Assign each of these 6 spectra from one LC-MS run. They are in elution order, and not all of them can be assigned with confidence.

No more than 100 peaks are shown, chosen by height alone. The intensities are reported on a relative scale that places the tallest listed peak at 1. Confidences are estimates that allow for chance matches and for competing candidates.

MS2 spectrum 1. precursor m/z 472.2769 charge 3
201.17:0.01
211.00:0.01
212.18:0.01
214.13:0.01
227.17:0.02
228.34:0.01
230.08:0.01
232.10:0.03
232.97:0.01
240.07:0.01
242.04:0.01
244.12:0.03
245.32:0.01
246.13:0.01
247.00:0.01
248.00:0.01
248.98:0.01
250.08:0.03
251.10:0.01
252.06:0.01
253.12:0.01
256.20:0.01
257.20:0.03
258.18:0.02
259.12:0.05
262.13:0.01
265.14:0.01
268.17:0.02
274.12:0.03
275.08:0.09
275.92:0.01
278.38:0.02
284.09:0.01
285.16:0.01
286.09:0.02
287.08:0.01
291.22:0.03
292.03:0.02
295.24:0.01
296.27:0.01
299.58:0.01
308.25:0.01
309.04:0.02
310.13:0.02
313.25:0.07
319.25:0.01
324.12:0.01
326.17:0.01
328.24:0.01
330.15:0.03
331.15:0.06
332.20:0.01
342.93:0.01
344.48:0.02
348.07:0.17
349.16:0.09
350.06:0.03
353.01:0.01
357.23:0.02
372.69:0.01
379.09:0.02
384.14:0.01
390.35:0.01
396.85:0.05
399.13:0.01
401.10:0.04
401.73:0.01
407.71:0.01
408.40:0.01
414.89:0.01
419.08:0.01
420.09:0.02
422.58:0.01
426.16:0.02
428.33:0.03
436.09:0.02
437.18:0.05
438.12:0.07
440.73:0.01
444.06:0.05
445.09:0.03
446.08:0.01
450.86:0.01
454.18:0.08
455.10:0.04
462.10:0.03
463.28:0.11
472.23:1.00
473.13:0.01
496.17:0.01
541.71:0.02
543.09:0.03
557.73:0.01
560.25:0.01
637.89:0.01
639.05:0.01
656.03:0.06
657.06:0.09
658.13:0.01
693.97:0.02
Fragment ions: nothing assigned
Ranked matches: unidentified
Precursor neutral mass: 1413.809 Da

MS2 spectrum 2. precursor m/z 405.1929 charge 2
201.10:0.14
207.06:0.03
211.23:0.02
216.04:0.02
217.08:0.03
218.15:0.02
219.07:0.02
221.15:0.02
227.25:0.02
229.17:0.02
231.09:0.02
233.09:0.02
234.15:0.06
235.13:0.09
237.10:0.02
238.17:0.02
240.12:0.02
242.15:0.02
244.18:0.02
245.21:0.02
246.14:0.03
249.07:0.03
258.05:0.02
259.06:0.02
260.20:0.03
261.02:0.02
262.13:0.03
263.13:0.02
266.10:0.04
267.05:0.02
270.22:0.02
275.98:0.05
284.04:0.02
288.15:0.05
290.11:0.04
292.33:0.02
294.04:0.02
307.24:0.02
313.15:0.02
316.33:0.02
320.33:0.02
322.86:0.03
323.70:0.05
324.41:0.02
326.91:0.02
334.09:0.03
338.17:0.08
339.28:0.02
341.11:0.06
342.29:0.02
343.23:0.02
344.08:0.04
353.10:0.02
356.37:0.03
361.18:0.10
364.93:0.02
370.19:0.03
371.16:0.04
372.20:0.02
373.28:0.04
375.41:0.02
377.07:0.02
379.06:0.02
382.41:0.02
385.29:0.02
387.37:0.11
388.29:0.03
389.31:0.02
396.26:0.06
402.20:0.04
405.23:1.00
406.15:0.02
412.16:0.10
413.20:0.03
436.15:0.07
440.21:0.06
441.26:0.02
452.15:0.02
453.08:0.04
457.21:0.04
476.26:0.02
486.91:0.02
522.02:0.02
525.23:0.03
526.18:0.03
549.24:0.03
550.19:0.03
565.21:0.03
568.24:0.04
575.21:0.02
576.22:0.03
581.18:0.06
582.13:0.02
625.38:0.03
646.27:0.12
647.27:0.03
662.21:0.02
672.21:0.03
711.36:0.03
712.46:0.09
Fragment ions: nothing assigned
Ranked matches: unassigned
Precursor neutral mass: 808.371 Da

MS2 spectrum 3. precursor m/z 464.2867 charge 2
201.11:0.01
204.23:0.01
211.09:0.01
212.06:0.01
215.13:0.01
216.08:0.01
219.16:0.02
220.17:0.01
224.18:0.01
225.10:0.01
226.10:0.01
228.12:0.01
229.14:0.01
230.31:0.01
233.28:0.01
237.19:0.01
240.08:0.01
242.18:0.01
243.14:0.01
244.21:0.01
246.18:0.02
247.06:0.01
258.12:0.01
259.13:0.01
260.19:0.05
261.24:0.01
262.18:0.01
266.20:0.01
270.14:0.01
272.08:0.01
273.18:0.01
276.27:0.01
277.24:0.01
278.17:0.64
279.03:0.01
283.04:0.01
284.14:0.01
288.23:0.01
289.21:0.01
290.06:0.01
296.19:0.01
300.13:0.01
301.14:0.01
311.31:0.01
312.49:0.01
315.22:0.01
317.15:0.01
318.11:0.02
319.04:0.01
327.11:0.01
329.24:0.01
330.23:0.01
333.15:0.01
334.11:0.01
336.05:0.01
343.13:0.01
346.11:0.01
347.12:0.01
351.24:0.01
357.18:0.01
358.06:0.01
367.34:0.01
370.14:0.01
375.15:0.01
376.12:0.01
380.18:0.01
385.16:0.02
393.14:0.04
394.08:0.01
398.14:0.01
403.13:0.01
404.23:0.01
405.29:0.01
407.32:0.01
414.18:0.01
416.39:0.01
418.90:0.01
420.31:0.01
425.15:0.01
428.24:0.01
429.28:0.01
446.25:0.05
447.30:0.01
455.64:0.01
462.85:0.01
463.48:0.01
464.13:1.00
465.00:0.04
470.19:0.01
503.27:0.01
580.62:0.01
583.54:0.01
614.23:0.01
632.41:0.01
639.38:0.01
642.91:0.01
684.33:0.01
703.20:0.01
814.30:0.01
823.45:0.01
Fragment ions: nothing assigned
Ranked matches: none found
Precursor neutral mass: 926.559 Da

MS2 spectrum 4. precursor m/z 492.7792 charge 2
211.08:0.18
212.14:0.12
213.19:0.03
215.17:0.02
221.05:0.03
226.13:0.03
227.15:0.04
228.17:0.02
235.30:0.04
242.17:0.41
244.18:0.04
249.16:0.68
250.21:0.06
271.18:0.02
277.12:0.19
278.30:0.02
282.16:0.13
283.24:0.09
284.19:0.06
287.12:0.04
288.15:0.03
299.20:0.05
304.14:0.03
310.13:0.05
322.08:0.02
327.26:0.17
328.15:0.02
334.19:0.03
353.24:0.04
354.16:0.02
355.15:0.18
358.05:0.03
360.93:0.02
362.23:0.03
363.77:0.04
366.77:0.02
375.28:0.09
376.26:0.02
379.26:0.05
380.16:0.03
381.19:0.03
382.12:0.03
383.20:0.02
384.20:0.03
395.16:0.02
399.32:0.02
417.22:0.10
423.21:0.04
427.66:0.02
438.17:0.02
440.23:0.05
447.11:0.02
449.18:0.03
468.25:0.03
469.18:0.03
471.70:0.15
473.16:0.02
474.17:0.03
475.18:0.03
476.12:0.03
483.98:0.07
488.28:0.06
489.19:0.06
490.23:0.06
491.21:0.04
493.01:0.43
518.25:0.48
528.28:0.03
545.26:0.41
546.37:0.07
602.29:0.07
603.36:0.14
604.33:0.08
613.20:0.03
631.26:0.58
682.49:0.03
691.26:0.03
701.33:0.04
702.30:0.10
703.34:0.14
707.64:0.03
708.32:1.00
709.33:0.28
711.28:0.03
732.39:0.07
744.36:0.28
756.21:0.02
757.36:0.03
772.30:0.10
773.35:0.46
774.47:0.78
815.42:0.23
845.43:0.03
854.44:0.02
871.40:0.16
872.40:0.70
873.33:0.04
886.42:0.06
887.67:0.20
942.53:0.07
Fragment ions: 708.32 is y6, 249.16 is a2, 545.26 is y5, 709.33 is y6 isotope, 277.12 is b2, 871.40 is y7, 375.28 is y3, 546.37 is y5 isotope, 488.28 is y4, 440.23 is b3, 376.26 is y3 isotope
Ranked matches:
1. LYYGLSLR: 0.90
PTMs: none
Chemical formula: C47H73N11O12
Monoisotopic mass: 983.5440 Da
Precursor neutral mass: 983.544 Da

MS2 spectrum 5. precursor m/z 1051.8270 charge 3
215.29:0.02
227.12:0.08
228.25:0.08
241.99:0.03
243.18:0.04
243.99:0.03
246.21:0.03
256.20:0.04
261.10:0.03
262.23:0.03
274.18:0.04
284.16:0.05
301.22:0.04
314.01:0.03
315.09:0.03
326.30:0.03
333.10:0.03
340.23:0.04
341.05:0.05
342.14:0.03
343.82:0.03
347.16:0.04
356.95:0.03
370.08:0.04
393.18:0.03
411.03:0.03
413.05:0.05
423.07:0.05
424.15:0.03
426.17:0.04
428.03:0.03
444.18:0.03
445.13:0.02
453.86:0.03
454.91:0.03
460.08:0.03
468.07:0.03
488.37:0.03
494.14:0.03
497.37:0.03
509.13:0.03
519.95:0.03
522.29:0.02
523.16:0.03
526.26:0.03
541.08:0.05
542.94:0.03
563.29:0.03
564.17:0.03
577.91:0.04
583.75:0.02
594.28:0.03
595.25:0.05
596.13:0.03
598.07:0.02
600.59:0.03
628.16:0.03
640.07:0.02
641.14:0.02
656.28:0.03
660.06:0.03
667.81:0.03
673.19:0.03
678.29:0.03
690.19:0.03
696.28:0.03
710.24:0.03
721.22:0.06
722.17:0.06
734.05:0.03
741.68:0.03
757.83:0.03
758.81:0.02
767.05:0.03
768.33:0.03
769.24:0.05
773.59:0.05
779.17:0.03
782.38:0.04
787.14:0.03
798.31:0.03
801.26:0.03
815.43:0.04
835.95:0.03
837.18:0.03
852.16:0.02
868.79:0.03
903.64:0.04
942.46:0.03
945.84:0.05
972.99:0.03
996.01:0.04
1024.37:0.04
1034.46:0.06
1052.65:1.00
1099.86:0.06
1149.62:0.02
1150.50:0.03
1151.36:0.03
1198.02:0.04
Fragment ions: nothing assigned
Ranked matches: unknown
Precursor neutral mass: 3152.459 Da

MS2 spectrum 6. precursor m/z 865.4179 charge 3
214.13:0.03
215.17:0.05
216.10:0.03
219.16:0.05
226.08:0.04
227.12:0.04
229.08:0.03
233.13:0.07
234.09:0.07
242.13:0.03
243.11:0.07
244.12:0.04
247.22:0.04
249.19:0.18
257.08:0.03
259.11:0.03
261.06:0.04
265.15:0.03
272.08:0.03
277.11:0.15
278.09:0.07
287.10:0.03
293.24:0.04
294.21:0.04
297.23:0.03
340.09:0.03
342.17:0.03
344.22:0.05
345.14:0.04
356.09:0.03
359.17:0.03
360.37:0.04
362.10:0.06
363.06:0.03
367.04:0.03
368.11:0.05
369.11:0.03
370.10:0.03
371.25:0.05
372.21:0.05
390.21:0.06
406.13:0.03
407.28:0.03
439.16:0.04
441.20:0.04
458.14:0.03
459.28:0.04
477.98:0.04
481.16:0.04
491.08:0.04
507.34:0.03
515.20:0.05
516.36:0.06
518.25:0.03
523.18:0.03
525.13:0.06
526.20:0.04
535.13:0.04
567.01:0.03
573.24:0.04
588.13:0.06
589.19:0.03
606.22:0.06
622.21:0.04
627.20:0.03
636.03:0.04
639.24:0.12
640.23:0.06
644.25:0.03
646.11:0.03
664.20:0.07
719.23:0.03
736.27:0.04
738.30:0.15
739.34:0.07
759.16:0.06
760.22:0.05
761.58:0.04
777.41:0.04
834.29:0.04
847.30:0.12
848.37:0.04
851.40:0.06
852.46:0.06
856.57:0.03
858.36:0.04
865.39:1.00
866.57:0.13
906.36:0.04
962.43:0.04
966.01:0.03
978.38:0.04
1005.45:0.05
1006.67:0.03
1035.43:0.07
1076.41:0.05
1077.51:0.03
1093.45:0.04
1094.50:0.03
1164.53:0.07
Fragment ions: 249.19 is a2, 277.11 is b2, 738.30 is y6, 639.24 is y5, 234.09 is y2, 1035.43 is b17++, 739.34 is y6 isotope, 362.10 is y3, 525.13 is y4, 640.23 is y5 isotope, 390.21 is b3, 851.40 is y7, 1093.45 is y9, 978.38 is b16++, 622.21 is y5-NH3, 259.11 is b2-H2O
Ranked matches:
1. LYITYSELEEMENQLVNYQSK: 0.98
PTMs: none
Chemical formula: C115H176N26O40S
Monoisotopic mass: 2593.2258 Da
Precursor neutral mass: 2593.232 Da

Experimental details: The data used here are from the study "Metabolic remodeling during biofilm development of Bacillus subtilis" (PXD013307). The biological source of the sample is Bacillus subtilis subsp. subtilis NCIB 3610 = ATCC 6051 = DSM 10. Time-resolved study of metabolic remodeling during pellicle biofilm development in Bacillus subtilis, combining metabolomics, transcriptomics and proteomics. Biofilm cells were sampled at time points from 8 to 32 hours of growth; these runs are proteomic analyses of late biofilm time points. Recorded for this sample: strain: NCIB 3610; material: pellicle biofilm cells; time: 28 h. enzyme=trypsin. Frag. method: HCD. Fragment m/z values are accurate only to about 0.5.